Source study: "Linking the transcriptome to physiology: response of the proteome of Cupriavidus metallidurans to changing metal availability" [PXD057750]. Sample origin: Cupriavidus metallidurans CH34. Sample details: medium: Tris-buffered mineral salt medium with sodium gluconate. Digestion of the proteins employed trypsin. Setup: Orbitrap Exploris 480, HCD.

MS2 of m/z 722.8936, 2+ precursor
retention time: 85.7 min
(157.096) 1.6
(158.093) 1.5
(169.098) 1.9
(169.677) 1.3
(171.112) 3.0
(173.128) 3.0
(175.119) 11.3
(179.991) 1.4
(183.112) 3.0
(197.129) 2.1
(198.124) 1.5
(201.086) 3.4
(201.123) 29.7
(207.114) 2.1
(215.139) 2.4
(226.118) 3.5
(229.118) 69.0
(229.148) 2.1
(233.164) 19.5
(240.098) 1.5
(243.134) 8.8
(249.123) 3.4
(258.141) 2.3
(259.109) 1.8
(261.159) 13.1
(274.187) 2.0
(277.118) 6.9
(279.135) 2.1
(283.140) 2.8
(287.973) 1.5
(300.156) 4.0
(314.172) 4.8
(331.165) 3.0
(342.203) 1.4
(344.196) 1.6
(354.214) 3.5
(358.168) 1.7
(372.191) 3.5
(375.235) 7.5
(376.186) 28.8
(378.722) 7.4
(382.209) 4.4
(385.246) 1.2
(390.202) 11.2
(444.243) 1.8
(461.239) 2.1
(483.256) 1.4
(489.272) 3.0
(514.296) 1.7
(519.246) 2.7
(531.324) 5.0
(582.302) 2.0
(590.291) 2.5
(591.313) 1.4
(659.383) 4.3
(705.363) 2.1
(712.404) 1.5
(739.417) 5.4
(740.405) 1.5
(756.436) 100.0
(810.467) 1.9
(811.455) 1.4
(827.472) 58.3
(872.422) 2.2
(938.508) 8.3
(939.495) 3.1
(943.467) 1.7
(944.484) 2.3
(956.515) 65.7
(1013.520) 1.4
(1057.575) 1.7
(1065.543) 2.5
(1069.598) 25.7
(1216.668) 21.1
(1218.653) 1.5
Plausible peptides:
1. VEFLEAPQGVTVR, 99%
Chemical formula: C65H105N17O20 | Theoretical neutral mass: 1443.7722 Da | Precursor error: +0.3 ppm | Bonds covered: 10 of 12 | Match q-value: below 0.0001 | Protein's organism: Cupriavidus metallidurans | Neutral mass: 1443.773 Da | Stretches of unproven order: V1-E2, G9-V10
Fragment annotation: 157.096 internal GV | 158.093 y1-NH3+ | 169.098 internal AP | 175.119 y1+ | 198.124 internal PQ-CO | 201.086 internal EA | 201.123 a2+ | 215.139 internal LE-CO | 226.118 internal PQ | 229.118 b2+ | 233.164 internal FL-CO | 243.134 internal LE | 249.123 internal EF-CO | 259.109 internal EF-H2O | 261.159 internal FL | 274.187 y2+ | 277.118 internal EF | 283.140 internal PQG | 314.172 internal LEA | 372.191 internal EFL-H2O | 375.235 y3+ | 376.186 b3+ | 378.722 y7++ | 382.209 internal PQGV | 390.202 internal EFL | 461.239 internal FLEA | 483.256 internal PQGVT | 489.272 b4+ | 514.296 y5-NH3+ | 519.246 internal EFLE | 531.324 y5+ | 659.383 y6+ | 756.436 y7+ | 827.472 y8+ | 938.508 y9-H2O+ | 939.495 y9-NH3+ | 956.515 y9+ | 1069.598 y10+ | 1216.668 y11+